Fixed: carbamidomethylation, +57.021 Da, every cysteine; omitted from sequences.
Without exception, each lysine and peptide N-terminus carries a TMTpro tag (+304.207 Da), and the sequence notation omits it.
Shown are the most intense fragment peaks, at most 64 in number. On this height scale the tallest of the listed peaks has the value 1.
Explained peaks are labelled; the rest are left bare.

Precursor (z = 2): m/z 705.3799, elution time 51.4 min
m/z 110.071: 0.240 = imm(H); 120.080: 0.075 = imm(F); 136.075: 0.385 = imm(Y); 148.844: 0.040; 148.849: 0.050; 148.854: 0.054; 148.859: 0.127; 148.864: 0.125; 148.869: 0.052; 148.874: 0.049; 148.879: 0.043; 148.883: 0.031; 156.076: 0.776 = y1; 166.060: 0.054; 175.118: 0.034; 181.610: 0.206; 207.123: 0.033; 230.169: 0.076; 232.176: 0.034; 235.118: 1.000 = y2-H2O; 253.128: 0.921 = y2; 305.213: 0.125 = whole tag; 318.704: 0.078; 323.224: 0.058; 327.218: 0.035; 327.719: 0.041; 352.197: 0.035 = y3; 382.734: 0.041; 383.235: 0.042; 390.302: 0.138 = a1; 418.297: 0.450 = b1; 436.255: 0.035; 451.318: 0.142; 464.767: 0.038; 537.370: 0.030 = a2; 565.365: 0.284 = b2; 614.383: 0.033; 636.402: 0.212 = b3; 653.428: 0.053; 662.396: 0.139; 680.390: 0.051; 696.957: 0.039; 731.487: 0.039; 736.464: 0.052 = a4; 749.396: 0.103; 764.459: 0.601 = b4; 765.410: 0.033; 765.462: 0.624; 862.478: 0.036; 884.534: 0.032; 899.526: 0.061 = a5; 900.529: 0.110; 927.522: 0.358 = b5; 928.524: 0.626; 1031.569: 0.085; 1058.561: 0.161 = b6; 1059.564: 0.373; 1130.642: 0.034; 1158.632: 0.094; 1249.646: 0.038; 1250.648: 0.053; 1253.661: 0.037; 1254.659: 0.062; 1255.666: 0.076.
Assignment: IFAQYMVPH, probability 0.99
PTMs: only the fixed ones; Elemental formula: C61[13C]7H101N13[15N]2O15S; Precursor error: -3.2 ppm; Backbone bonds with an ion: 8 of 8; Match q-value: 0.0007; From protein: Sister chromatid cohesion protein PDS5 homolog B (PDS5B, Q9NTI5); Position in protein: 458-466; Protein's organism: Homo sapiens; Neutral mass: 1408.745 Da; Cleavage: one end was not made by the enzyme; Order taken from the database: none

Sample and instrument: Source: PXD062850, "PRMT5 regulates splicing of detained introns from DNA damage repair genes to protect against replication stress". Organism: Homo sapiens. Digestion of the proteins employed trypsin. How were the spectra acquired? On Orbitrap Eclipse, using HCD.